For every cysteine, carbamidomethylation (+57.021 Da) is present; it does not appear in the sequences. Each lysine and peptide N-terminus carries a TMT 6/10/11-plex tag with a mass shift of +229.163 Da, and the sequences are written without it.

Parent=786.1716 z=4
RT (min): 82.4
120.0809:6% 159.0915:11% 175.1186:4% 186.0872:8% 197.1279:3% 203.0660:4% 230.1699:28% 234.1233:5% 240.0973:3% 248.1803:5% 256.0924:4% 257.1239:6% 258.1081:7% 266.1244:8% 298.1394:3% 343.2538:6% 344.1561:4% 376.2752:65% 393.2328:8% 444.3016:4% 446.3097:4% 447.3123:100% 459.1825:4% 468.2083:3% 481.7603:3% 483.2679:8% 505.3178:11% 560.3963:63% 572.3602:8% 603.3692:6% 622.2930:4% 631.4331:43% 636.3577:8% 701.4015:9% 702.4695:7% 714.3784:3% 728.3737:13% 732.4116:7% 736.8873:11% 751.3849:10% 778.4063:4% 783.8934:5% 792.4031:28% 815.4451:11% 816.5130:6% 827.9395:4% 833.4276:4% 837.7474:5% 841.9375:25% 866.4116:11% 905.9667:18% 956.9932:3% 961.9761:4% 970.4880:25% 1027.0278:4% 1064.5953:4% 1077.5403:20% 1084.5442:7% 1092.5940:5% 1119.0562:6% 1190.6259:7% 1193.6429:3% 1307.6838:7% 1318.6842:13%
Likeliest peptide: LTQENFDLQHQVQELDSANAALAK
Certainty: secure
Mods: only the fixed ones
Molecular formula: C131[13C]8H223N35[15N]2O45
Matched intensity: 77%
Backbone bonds with an ion: 21 of 23
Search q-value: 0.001
Stretches of unproven order: F6-D7, S17-A18
Matched peaks: immonium F at 120.0809; internal AN at 186.0872; internal DS at 203.0660; whole tag at 230.1699; internal QE-H2O at 240.0973; internal ANA at 257.1239; internal QE at 258.1081; internal QH at 266.1244; b1 at 343.2538; internal SANA at 344.1561; y1 at 376.2752; b2 at 444.3016; y2 at 447.3123; y3 at 560.3963; b3 at 572.3602; y4 at 631.4331; b4 at 701.4015; y5 at 702.4695; b10(2+) at 728.3737; b11-NH3(2+) at 783.8934; b11(2+) at 792.4031; b5 at 815.4451; y6 at 816.5130; b12-NH3(2+) at 833.4276; b12(2+) at 841.9375; b13(2+) at 905.9667; b14-NH3(2+) at 961.9761; b14(2+) at 970.4880; b15(2+) at 1027.0278; b7 at 1077.5403; b16(2+) at 1084.5442; b17-H2O(2+) at 1119.0562; b8 at 1190.6259; b9 at 1318.6842

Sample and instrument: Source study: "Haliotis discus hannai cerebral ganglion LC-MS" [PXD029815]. Sample source (organism): Haliotis discus hannai. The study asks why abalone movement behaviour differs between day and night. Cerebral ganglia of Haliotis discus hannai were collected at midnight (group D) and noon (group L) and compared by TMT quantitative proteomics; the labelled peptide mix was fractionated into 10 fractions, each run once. Ganglia lysed in urea/SDS buffer, trypsin digested, desalted, TMT 10-plex labelled, high-pH C18 fractionated into 10 fractions; EASY-nLC 1200 with Q Exactive HF-X, positive DDA, top-40 HCD. Conditions of this sample: run type: fraction series; material: cerebral ganglion; time of day: 00:00 (group D) and 12:00 (group L) mixed in TMT set. The sample was digested using trypsin. Peptide fragmentation: HCD.